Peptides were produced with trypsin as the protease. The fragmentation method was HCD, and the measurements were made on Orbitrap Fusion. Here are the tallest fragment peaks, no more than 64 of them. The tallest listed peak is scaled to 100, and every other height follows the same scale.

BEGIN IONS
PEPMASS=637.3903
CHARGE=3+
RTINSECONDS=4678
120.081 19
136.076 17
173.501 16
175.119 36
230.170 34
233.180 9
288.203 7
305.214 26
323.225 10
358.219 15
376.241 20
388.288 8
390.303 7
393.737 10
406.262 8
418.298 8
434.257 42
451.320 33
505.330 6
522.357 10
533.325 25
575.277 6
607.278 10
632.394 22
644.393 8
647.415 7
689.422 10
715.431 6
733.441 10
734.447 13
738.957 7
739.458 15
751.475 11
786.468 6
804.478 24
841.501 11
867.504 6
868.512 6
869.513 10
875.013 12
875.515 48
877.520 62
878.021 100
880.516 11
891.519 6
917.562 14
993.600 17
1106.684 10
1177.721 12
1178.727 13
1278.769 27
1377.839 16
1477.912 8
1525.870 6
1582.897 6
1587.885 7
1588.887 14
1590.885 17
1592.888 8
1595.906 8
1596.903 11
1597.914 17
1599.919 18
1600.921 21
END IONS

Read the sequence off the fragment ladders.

Given a precursor m/z of 637.3903 and a charge of 3+, the neutral mass equals 1909.149 Da.

Stepping through the y ions from the C-terminus, beginning from water plus a proton (19.018):
y1 175.119: +156.101 = R
y ion 751.475: +576.356 = a stretch of undetermined residues
y ion 880.516: +129.041 = E
y ion 993.600: +113.084 = L/I
y ion 1106.684: +113.084 = L/I
y ion 1177.721: +71.037 = A
y ion 1278.769: +101.048 = T
y ion 1377.839: +99.070 = V
Delta (MH+ - last y): 532.32 = possibly D + L/I, or E + V, or M + P, after taking off the terminal +304.21

b ions read from the N-terminal end; the starting point is a proton (1.007):
b1 434.257: +433.250 = E with the terminal +304.21
b2 533.325: +99.068 = V
b3 632.394: +99.069 = V
b4 733.441: +101.047 = T
b5 804.478: +71.037 = A
b6 917.562: +113.084 = L/I

Partial sequence: [+304.2071]-EVVTALLE[576.356]R. Any L could be I.

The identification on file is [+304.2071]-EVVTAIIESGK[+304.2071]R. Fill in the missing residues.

- SGK[+304.2071]: calculated 576.356, observed 576.356
Total: 1909.149 Da calculated, 1909.149 Da from the precursor.

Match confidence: very high, 99%
Assignments: y1 at 175.12; y4 at 751.48; y4^2 at 376.24; y5 at 880.52; y6 at 993.60; y7 at 1106.68; y8 at 1177.72; y9 at 1278.77; y10 at 1377.84; y10^2 at 689.42; y11^2 at 738.96; b1 at 434.26; b2 at 533.33; b3 at 632.39; b4 at 733.44; b5 at 804.48; b6 at 917.56; y3-NH3 at 647.42; y4-NH3 at 734.45; b4-H2O at 715.43; b5-H2O at 786.47; a1 at 406.26; a2 at 505.33; tag ion at 305.21; y8 iso1 at 1178.73